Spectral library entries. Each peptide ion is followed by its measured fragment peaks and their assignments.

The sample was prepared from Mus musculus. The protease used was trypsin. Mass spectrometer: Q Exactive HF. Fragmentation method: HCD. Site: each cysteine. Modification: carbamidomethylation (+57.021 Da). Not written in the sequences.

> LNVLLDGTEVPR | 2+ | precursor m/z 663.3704
1212.593 43
1141.544 52
1123.545 18
1098.608 107 y10
1012.497 85
999.543 330 y9
911.461 93
886.458 449 y8
812.390 236
773.375 344 y7
665.323 105
658.349 363 y6
601.324 21 y5
551.278 101
500.282 38 y4
440.284 57 b4
412.288 21 a4
409.183 21
404.212 44
397.206 47
395.261 57
387.185 59 internal LDGT
386.201 45
371.239 98 y3
355.195 17
341.215 32
327.201 417 b3
314.168 49
312.154 42
310.174 22 b3-17
309.190 17 b3-18
304.967 17
302.132 47
294.145 17
284.122 53
282.179 70
276.157 16
272.170 218 y2
262.117 95
258.144 43
258.108 31
255.144 83 y2-17
231.097 33 internal TE
228.133 999 b2
222.134 33
214.117 72 internal NV
213.159 72 internal VL
213.086 104 internal TE-18
211.107 127 b2-17
201.121 42
201.086 66
200.139 73 a2
199.179 37
195.075 16
186.122 71 internal NV-28
185.164 62 internal VL-28
185.128 322
183.112 130
175.118 52 y1
173.127 39
157.133 295
141.102 19
129.102 61
120.080 118
Probability: 99%